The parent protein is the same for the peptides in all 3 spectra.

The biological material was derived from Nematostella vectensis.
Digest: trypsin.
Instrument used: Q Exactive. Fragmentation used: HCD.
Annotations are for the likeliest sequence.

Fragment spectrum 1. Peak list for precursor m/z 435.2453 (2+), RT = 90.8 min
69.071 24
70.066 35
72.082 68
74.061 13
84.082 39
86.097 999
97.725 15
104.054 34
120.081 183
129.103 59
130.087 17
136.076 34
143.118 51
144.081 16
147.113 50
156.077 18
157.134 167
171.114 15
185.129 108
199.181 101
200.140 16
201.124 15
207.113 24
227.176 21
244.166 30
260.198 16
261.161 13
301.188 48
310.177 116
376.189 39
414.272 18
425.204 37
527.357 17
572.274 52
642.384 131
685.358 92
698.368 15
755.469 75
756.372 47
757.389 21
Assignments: 147.11 -> y1+, 310.18 -> y2+, 425.20 -> y3+, 572.27 -> y4+, 685.36 -> y5+, 185.13 -> b2+, 129.10 -> y1-H2O+, 130.09 -> y1-NH3+, 157.13 -> a2+, 261.16 -> internal LF, 376.19 -> internal LFD, 84.08 -> imm. K-NH3, 86.10 -> imm. L/I, 120.08 -> imm. F, 136.08 -> imm. Y
Ranked matches:
1. LALFDYK (almost certain)

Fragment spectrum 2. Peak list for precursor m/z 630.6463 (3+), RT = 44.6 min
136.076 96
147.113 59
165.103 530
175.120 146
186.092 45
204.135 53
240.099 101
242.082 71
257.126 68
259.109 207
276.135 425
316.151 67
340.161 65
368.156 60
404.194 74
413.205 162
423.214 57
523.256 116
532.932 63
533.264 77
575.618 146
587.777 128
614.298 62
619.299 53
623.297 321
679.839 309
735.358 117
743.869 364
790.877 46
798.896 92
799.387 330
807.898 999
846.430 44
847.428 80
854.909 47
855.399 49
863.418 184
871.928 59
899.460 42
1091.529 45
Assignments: 175.12 -> y1+, 423.21 -> y6++, 523.26 -> y8++, 587.78 -> y9++, 623.30 -> y10++, 679.84 -> y11++, 743.87 -> y12++, 807.90 -> y13++, 871.93 -> y14++, 276.14 -> b2+, 404.19 -> b3+, 735.36 -> y12-NH3++, 798.90 -> y13-H2O++, 799.39 -> y13-NH3++, 863.42 -> y14-NH3++, 259.11 -> b2-NH3+, 257.13 -> internal QQ
Ranked matches:
1. FQQQLAEAERQEQER (almost certain)

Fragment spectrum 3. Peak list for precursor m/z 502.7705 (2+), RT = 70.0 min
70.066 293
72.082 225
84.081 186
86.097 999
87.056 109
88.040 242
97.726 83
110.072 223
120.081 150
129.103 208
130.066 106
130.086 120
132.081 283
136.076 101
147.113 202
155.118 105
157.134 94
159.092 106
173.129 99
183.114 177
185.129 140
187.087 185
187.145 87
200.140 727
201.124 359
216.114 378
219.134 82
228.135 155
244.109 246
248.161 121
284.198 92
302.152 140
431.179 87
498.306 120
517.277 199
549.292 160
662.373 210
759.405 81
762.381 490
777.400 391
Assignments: 147.11 -> y1+, 248.16 -> y2+, 549.29 -> y5+, 662.37 -> y6+, 777.40 -> y7+, 228.14 -> b2+, 129.10 -> y1-H2O+, 130.09 -> y1-NH3+, 87.06 -> a1+, 200.14 -> a2+, 431.18 -> internal DISD, 72.08 -> imm. V, 84.08 -> imm. K-NH3, 86.10 -> imm. L/I, 88.04 -> imm. D
Ranked matches:
1. NLDISDVTK (almost certain)

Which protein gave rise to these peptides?
G domain-containing protein (NEMVEDRAFT_v1g218210, A7SVQ4).

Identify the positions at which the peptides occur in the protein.
FQQQLAEAERQEQER (63-77), LALFDYK (104-110), NLDISDVTK (122-130).

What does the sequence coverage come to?
31 out of 452 residues (7%).